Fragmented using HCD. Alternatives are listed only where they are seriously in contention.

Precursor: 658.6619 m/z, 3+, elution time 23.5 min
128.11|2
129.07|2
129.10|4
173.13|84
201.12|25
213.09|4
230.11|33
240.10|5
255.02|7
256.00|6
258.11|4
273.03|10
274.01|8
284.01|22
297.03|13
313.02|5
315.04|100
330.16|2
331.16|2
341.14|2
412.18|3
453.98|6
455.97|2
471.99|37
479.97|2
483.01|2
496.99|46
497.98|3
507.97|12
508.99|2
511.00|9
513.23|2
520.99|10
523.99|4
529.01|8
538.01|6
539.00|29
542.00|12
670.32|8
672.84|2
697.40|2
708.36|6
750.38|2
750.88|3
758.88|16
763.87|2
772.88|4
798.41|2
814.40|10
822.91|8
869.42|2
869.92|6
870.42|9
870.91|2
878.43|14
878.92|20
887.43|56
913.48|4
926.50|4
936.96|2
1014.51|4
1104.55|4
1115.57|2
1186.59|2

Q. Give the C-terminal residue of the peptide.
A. Asparagine, symbol N.

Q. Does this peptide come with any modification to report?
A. Yes, it bears deamidation on N10.

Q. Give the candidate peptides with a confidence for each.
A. TVEQTATTTN(deam)KKPGQGTPN (99%)

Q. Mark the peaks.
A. 173.13 = a2; 201.12 = b2; 213.09 = y2-NH3; 230.11 = y2; 240.10 = internal-EQ-H2O; 258.11 = internal-EQ; 330.16 = b3; 331.16 = y3; 670.32 = y7; 672.84 = y13(2+); 708.36 = y14(2+); 750.38 = y15-NH3(2+); 758.88 = y15(2+); 798.41 = y8; 814.40 = b8-H2O; 822.91 = y16(2+); 878.43 = y17-H2O(2+); 878.92 = y17-NH3(2+); 887.43 = y17(2+); 926.50 = y9; 936.96 = y18(2+)